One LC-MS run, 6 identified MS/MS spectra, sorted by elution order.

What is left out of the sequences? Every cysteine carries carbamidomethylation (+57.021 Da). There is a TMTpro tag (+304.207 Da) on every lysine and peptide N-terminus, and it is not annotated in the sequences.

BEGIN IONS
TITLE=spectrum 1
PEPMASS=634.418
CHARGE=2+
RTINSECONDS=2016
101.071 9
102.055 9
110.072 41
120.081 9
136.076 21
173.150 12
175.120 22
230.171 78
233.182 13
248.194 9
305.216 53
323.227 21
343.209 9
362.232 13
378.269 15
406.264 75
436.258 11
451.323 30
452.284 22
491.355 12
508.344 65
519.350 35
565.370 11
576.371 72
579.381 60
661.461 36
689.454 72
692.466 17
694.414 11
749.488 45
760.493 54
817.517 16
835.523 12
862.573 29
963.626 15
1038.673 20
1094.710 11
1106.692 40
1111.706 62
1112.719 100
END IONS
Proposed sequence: TLGLAGK [0.99]
From protein: Metabotropic glycine receptor (Gpr158, Q8C419)
Protein positions: 913-919
Order not shown by the fragments: none
Fragment annotation: 406.264 -> b1, 689.454 -> b4, 576.371 -> b3, 508.344 -> y2, 579.381 -> y3, 760.493 -> b5, 305.216 -> tag ion, 749.488 -> y5, 661.461 -> a4, 519.350 -> b2, 451.323 -> y1, 862.573 -> y6, 692.466 -> y4, 817.517 -> b6, 378.269 -> a1, 491.355 -> a2

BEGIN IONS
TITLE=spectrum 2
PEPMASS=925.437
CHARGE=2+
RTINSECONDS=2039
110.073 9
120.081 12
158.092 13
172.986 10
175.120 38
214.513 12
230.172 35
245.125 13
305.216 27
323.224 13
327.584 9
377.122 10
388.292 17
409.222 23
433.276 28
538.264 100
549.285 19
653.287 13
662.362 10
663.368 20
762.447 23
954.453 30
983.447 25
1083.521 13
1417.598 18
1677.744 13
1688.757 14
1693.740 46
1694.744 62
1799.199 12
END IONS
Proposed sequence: QSSCESITDEFSR [0.99]
From protein: A-kinase anchor protein SPHKAP (Sphkap, Q6NSW3)
Protein positions: 1104-1116
Order not shown by the fragments: S2-E5, I7-T8, F11-S12
Fragment annotation: 538.264 -> y4, 175.120 -> y1, 954.453 -> y8, 433.276 -> b1, 305.216 -> tag ion, 983.447 -> b6, 409.222 -> y3, 1417.598 -> y12, 245.125 -> y2-NH3, 158.092 -> y1-NH3, 653.287 -> y5, 120.081 -> imm(F)

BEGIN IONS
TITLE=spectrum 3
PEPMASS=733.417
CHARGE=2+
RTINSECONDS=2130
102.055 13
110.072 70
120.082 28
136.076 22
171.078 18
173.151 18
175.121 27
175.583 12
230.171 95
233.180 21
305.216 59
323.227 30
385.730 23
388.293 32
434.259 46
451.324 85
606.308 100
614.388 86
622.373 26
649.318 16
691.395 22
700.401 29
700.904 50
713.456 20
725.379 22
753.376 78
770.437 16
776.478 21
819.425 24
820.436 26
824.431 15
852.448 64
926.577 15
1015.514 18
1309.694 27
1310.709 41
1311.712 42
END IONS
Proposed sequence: EGDFVYK [0.99]
From protein: SAM and SH3 domain-containing protein 1 (Sash1, P59808)
Protein positions: 424-430
Order not shown by the fragments: G2-D3
Fragment annotation: 606.308 -> b3, 614.388 -> y2, 451.324 -> y1, 753.376 -> b4, 852.448 -> b5, 305.216 -> tag ion, 434.259 -> b1, 120.082 -> imm(F), 136.076 -> imm(Y), 725.379 -> a4, 713.456 -> y3, 1015.514 -> b6, 102.055 -> imm(E)

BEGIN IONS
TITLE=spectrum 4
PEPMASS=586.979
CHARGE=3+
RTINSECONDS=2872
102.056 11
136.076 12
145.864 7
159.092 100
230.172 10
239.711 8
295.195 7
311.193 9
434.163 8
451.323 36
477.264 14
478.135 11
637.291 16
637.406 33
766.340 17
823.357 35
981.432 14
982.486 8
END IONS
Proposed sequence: GDCEGWLWK [0.99]
From protein: Connector enhancer of kinase suppressor of ras 2 (Cnksr2, Q80YA9)
Protein positions: 571-579
Order not shown by the fragments: G1-D2, W6-L7
Fragment annotation: 159.092 -> imm(W), 451.323 -> y1, 823.357 -> b5, 637.406 -> y2, 766.340 -> b4, 637.291 -> b3, 477.264 -> b2, 102.056 -> imm(E)

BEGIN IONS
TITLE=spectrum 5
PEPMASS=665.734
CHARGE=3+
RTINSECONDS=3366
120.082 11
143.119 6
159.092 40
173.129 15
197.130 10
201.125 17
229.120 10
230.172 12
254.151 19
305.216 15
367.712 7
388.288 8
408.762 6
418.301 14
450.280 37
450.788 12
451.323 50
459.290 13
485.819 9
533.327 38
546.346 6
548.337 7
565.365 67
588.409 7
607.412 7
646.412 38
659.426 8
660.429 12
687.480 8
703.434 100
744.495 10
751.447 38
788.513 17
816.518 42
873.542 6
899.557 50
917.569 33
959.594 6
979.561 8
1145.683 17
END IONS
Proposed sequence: LDLGLTVEVWNK [0.99]
From protein: Protein unc-13 homolog A (Unc13a, Q4KUS2)
Protein positions: 56-67
Order not shown by the fragments: none
Fragment annotation: 703.434 -> b4, 565.365 -> y2, 451.323 -> y1, 899.557 -> b6-H2O, 816.518 -> b5, 159.092 -> imm(W), 533.327 -> b2, 646.412 -> b3, 751.447 -> y3, 917.569 -> b6, 201.125 -> int. TV, 1145.683 -> b8, 173.129 -> int. TV-CO, 305.216 -> tag ion, 418.301 -> b1, 229.120 -> int. DL, 979.561 -> y5, 548.337 -> y2-NH3, 367.712 -> y3-NH3++

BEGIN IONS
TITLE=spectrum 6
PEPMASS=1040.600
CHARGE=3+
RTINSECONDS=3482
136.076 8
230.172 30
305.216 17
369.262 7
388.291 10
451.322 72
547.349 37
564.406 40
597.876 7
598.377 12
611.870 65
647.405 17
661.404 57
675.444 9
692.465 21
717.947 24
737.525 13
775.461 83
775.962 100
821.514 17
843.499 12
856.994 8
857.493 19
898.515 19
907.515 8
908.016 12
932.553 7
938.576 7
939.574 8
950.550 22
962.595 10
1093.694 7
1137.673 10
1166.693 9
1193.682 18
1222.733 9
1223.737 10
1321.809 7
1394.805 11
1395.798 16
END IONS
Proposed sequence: KLGADEVIDYTLGSVEEQLK [0.99]
From protein: NAD(P)H oxidoreductase RTN4IP1, mitochondrial (Rtn4ip1, Q924D0)
Protein positions: 246-265
Order not shown by the fragments: L2-D5, G13-V15
Fragment annotation: 775.962 -> b9++ iso1, 775.461 -> b9++, 451.322 -> y1, 611.870 -> b6++, 661.404 -> b7++, 564.406 -> y2, 547.349 -> b5++, 717.947 -> b8++, 950.550 -> y5, 692.465 -> y3, 898.515 -> b11-H2O++, 1193.682 -> y8, 821.514 -> y4, 305.216 -> tag ion, 737.525 -> b1, 908.016 -> b11++ iso1, 1223.737 -> b6 iso1, 675.444 -> y3-NH3, 1222.733 -> b6, 136.076 -> imm(Y), 856.994 -> b10++, 907.515 -> b11++, 369.262 -> b1++, 1321.809 -> b7, 1093.694 -> b5

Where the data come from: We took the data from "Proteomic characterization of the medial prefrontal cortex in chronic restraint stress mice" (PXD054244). Sample: Mus musculus. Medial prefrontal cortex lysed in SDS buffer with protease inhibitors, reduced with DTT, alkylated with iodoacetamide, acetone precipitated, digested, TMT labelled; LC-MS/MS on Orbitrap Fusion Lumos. Experimental condition: material: medial prefrontal cortex. Digested with trypsin. MS/MS acquired on Orbitrap Fusion Lumos.